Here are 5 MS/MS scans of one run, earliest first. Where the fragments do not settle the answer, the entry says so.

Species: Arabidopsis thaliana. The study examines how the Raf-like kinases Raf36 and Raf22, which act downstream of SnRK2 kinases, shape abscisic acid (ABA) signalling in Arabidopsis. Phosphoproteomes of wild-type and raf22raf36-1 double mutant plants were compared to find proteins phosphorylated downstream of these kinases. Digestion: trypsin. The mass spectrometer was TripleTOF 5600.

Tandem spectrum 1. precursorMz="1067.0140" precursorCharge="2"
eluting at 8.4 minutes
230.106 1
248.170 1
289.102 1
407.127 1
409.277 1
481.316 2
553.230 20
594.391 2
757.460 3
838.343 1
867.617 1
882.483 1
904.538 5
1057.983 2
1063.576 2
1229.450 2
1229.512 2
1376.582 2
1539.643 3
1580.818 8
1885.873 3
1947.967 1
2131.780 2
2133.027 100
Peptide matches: {"GKPVVLYFYPADETPGC(+47.98)TK": "35%"}
Labelled peaks: 407.127 is internal TPGC(+47.98), 481.316 is b5, 553.230 is y5, 594.391 is b6, 757.460 is b7, 904.538 is b8, 1229.512 is y11, 1376.582 is y12, 1539.643 is y13, 1580.818 is b14, 1885.873 is b17, 2133.027 is p

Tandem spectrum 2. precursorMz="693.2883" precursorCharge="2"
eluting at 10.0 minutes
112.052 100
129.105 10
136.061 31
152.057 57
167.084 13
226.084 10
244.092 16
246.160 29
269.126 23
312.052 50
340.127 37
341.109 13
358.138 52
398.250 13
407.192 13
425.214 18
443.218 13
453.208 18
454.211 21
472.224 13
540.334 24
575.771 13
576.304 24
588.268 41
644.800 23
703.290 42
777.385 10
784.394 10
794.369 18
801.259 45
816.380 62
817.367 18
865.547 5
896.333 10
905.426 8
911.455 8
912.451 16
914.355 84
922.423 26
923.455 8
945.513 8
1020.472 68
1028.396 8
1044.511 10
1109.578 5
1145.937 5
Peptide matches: {"ENNIIDAGDS(+79.97)EK at M+1": "90%"}
Labelled peaks: 226.084 is b2-H2O, 244.092 is b2, 340.127 is b3-H2O, 341.109 is b3-NH3, 358.138 is b3, 453.208 is b4-H2O, 588.268 is y6-H3PO4, 703.290 is y7-H3PO4, 801.259 is y7, 816.380 is y8-H3PO4, 896.333 is y8-H2O, 914.355 is y8

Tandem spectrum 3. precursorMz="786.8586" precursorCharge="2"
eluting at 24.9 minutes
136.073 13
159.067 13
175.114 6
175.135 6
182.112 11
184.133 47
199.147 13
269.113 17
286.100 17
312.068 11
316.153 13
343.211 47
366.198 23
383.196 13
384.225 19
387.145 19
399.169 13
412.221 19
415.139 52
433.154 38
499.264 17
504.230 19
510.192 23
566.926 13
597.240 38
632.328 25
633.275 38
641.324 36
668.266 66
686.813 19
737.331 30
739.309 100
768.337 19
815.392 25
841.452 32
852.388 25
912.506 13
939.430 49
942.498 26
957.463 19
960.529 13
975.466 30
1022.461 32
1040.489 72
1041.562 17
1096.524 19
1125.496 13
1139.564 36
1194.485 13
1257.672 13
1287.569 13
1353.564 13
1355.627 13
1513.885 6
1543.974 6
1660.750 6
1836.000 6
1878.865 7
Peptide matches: {"TDSEVTSLAASS(+79.97)PAR at M+1": "85%"}
Labelled peaks: 286.100 is b3-H2O, 316.153 is internal SEV, 343.211 is y3, 415.139 is b4-H2O, 433.154 is b4, 499.264 is y5-H3PO4, 597.240 is y5, 633.275 is b6, 641.324 is y7-H3PO4, 668.266 is y6, 739.309 is y7, 815.392 is b8-H2O, 841.452 is y9-H3PO4, 852.388 is y8, 939.430 is y9, 942.498 is y10-H3PO4, 957.463 is b10-H2O, 975.466 is b10, 1022.461 is y10-H2O, 1040.489 is y10, 1041.562 is y11-H3PO4, 1139.564 is y11, 1355.627 is y13

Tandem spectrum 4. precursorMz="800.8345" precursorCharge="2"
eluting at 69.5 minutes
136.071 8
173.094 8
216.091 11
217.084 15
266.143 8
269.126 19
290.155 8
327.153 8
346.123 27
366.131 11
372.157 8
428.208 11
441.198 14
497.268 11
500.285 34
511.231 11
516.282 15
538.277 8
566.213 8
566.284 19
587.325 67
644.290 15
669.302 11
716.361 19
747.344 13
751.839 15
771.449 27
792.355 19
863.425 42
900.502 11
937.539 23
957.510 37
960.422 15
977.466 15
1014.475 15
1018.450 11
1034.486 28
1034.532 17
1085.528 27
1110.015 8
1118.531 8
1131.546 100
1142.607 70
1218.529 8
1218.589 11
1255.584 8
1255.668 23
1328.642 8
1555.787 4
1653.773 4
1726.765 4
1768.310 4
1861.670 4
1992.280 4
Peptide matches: {"T(+79.97)NSSPGNFESPLDR": "55%", "TNS(+79.97)SPGNFESPLDR": "35%", "TNSS(+79.97)PGNFESPLDR": "5%"}
Labelled peaks for the leading candidate: 269.126 is internal PGN, 372.157 is b4-H3PO4, 500.285 is y4, 566.284 is y10++, 587.325 is y5, 644.290 is y12-H2O++, 716.361 is y6, 751.839 is p-H3PO4++, 863.425 is y7, 977.466 is y8, 1034.486 is y9, 1131.546 is y10, 1218.589 is y11

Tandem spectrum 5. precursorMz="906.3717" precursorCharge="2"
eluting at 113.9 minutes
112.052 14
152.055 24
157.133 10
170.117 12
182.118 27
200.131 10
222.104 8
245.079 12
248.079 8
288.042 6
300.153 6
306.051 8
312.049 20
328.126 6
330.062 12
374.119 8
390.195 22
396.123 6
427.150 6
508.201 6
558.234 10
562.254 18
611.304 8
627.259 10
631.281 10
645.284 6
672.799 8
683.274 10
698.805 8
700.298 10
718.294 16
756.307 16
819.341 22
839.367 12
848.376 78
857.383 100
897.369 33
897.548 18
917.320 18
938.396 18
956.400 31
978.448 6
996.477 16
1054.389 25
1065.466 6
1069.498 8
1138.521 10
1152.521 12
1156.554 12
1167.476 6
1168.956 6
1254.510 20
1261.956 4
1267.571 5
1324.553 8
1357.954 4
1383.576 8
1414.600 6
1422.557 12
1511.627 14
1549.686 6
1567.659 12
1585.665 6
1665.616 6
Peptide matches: {"AIDEESLHTSS(+79.97)GDNEK": "95%"}
Labelled peaks: 157.133 is a2, 245.079 is internal DE, 300.153 is b3, 374.119 is internal DEE, 390.195 is y3, 558.234 is b5, 562.254 is y5, 627.259 is b6-H2O, 631.281 is y6-H3PO4, 645.284 is b6, 683.274 is y12-H2O++, 718.294 is y7-H3PO4, 819.341 is y8-H3PO4, 857.383 is p-H3PO4++, 897.369 is p-H2O++, 917.320 is y8, 956.400 is y9-H3PO4, 978.448 is b9-H2O, 996.477 is b9, 1054.389 is y9, 1065.466 is b10-H2O, 1069.498 is y10-H3PO4, 1152.521 is b11-H3PO4, 1167.476 is y10, 1254.510 is y11, 1324.553 is b13-H3PO4, 1383.576 is y12, 1414.600 is y13-H3PO4, 1422.557 is b13, 1567.659 is b15-H3PO4, 1665.616 is b15